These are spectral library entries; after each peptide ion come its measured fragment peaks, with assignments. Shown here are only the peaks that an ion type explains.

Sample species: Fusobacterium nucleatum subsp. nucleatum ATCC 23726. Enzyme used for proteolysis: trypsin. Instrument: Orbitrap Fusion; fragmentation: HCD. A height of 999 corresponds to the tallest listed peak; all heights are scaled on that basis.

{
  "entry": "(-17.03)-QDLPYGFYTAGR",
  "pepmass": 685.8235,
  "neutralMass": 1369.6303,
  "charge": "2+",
  "peak_mz": [771.381, 567.291, 934.445, 175.119, 136.076, 714.361, 1031.498, 404.227, 120.081, 437.208],
  "abundance": [999, 514, 510, 272, 224, 211, 189, 185, 162, 101],
  "ion": ["y7", "y5", "y8", "y1", "immonium Y", "y6", "y9", "y4", "immonium F", "b4"]
}
Estimated probability: 98%

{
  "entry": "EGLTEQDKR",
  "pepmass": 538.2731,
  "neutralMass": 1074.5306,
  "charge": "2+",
  "peak_mz": [303.214, 776.391, 675.343, 546.300, 175.119, 529.269, 388.700, 187.071, 383.194, 418.242, 169.061, 889.472, 329.169, 231.097, 473.754, 657.334, 282.145, 272.161, 758.382, 143.117, 300.156, 286.187, 187.145, 215.139, 171.113, 203.103, 159.077],
  "abundance": [999, 878, 587, 491, 402, 362, 340, 322, 258, 184, 174, 113, 109, 92, 85, 76, 70, 64, 63, 62, 56, 55, 55, 51, 46, 43, 40],
  "ion": ["y2", "y6", "y5", "y4", "y1", "prec-H2O++", "y6++", "b2", "b4-H2O", "y3", "b2-H2O", "y7", "y5-H2O++", "internal TE", "y8++", "y5-H2O", "b3-H2O", "a3", "y6-H2O", "internal GL-CO", "b3", "y2-NH3", "internal LT-CO", "internal LT", "internal GL", "internal TE-CO", "a2"]
}
Estimated probability: 99%

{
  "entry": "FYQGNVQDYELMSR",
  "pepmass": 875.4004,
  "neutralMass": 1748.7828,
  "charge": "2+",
  "peak_mz": [283.145, 1041.471, 798.385, 1311.603, 913.411, 506.277, 1140.540, 1024.450, 175.119, 393.193, 262.152, 635.320, 1422.640, 1254.583, 311.140, 1439.661, 300.131, 1023.459, 271.141],
  "abundance": [999, 961, 901, 838, 600, 459, 412, 320, 310, 256, 245, 232, 230, 229, 227, 192, 162, 161, 158],
  "ion": ["a2", "y8", "y6", "y11", "y7", "y4", "y9", "y8-NH3", "y1", "y3", "y2", "y5", "y12-NH3", "y10", "b2", "y12", "internal QGN", "y8-H2O", "internal GNV"]
}
Estimated probability: 99%

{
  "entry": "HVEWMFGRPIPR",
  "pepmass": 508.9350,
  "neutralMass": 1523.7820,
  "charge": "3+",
  "peak_mz": [209.140, 644.836, 694.371, 580.315, 482.310, 825.476, 237.135, 678.406, 956.516, 159.092, 175.119, 255.146, 183.150, 272.172, 348.168, 316.130, 288.135, 635.831, 201.124, 211.145, 487.275, 298.119, 229.119, 415.199],
  "abundance": [999, 959, 771, 497, 482, 400, 357, 311, 292, 291, 268, 258, 252, 219, 168, 163, 156, 133, 131, 124, 118, 109, 94, 91],
  "ion": ["a2", "y10++", "y11++", "y9++", "y4", "y7-NH3", "b2", "y6-NH3", "y8-NH3", "immonium W", "y1", "y2-NH3", "internal PI-CO", "y2", "b3-H2O", "internal EW", "internal EW-CO", "y10-H2O++", "internal VE-CO", "internal PI", "y8++", "internal EW-H2O", "internal VE", "internal VEW"]
}
Estimated probability: 99%